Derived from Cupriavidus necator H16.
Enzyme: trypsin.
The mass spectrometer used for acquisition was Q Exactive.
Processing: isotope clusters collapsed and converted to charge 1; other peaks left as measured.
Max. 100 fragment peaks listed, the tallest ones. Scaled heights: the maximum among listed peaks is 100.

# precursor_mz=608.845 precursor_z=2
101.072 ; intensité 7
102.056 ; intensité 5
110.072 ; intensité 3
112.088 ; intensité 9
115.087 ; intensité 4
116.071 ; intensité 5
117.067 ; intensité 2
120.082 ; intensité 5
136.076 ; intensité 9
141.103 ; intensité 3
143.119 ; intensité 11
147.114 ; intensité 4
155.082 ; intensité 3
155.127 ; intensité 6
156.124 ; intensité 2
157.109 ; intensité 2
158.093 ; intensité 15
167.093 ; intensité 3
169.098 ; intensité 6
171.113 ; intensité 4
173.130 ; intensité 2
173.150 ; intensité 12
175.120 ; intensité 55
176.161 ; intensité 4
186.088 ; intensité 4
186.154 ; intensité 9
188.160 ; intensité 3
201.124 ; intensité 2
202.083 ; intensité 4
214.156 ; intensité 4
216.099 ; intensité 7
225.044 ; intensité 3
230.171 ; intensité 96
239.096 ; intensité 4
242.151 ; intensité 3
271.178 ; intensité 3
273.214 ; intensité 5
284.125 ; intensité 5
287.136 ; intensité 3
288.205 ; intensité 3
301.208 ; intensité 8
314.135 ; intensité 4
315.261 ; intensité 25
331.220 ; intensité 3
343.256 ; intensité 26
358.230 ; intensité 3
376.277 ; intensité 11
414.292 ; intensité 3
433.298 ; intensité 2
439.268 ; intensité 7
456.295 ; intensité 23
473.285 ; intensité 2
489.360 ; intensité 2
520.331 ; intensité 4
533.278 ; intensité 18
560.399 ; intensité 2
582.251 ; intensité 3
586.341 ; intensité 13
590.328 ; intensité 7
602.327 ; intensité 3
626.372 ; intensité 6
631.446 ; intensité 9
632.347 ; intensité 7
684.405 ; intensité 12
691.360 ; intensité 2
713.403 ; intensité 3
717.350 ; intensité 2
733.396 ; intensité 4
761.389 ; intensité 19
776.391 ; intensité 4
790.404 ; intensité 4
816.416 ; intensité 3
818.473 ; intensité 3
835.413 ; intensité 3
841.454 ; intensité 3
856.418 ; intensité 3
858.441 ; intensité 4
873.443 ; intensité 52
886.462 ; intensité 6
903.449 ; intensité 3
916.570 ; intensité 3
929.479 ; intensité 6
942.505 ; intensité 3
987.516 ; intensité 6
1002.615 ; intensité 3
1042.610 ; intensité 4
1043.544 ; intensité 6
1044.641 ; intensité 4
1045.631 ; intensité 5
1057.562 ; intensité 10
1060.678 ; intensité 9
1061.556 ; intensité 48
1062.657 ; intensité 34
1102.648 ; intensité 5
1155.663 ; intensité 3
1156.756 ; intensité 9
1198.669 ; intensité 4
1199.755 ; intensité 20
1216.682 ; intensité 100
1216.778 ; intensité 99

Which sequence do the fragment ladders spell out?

Precursor: m/z 608.845; charge: 2+; neutral mass: 1215.675 Da.

y series read C-terminus first; origin at water plus a proton (19.018):
y1 175.120: +156.102 = R
y2 288.205: +113.085 = L/I
y4 456.295: +168.090 = a mass that would fit A + P
y6 684.405: +228.110 = a mass that would fit D + L/I, or E + V, or M + P
y8 886.462: +202.057 = a mass that would fit D + S
The gap from the last y ion to the whole peptide (MH+) is 330.22, which corresponds to T with the terminal +229.16

b series read N-terminus first; origin at a proton (1.007):
b1 331.220: +330.213 = T with the terminal +229.16
b3 533.278: +202.058 = a mass that would fit A + M, or D + S
b4 632.347: +99.069 = V
b5 761.389: +129.042 = E
b6 858.441: +97.052 = P
b7 929.479: +71.038 = A
Whole peptide (MH+, less water) minus the last b ion: 269.19 = a mass that would fit L/I + R

Combined: (+229.16)-T[202.058 Da]VEPALR. These steps give only the mass of each gap. Leu and Ile weigh the same, so both are written L.

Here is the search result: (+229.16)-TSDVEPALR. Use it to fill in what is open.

SD accounts for the 202.058 gap (calc. 202.059).
The whole peptide comes to 1215.666 Da, against 1215.675 measured.

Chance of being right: 0.90
Matched peaks: E immonium at 102.06, R-NH3 immonium at 112.09, y1-H2O at 157.11, y1-NH3 at 158.09, y1 at 175.12, tag ion at 230.17, y2-NH3 at 271.18, y2 at 288.21, b1 at 331.22, y4-NH3 at 439.27, y4 at 456.30, b3 at 533.28, b4 at 632.35, y6 at 684.41, a5 at 733.40, b5 at 761.39, b6 at 858.44, y8 at 886.46, b7 at 929.48, precursor at 1216.68